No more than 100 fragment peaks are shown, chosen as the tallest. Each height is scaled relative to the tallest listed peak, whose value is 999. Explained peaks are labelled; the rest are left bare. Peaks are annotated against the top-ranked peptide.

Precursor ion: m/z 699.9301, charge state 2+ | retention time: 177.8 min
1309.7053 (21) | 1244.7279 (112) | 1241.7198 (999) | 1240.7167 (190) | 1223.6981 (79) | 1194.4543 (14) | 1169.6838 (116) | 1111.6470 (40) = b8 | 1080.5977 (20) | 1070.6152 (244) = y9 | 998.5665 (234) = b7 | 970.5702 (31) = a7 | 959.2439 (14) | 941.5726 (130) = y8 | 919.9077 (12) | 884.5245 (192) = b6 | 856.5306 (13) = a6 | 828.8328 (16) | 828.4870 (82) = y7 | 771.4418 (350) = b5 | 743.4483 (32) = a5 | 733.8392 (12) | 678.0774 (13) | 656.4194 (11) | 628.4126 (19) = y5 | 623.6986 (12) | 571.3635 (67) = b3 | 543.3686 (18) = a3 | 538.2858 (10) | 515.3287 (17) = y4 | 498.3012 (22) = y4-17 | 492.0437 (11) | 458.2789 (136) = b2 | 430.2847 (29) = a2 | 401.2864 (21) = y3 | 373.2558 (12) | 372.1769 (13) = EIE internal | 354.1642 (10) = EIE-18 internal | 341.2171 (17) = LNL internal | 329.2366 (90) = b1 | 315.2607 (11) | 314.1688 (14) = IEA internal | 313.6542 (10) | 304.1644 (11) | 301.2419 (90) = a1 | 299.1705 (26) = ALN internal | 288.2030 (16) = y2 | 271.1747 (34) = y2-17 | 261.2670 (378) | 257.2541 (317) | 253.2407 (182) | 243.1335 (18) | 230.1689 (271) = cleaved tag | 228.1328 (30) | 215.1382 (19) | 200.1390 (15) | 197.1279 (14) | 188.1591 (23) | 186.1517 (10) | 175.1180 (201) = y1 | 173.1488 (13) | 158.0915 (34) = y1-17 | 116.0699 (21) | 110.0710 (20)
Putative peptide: [TMT6plex]-VEIEALNLLR (99%)
PTMs: a TMT 6/10/11-plex tag on the N-terminus; Calculated monoisotopic mass: 1397.8445 Da; Share of listed intensity explained: 47%; Cleavages seen: 8 of 9; Source protein: Death domain-containing protein (MGAL_10B043264, A0A8B6DSC9); Location: 2-11; Taxon: Mytilus galloprovincialis

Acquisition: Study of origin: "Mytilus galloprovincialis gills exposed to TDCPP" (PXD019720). Sample species: Mytilus galloprovincialis. The sample: run type: fraction series; material: gills; mixed conditions: control, solvent control (acetone) and TDCPP 10 µg/L at 7 and 28 days; extract: high pH reversed-phase peptide fraction; fraction: fraction 5. Digest: trypsin. Mass spectrometer: LTQ Orbitrap Elite.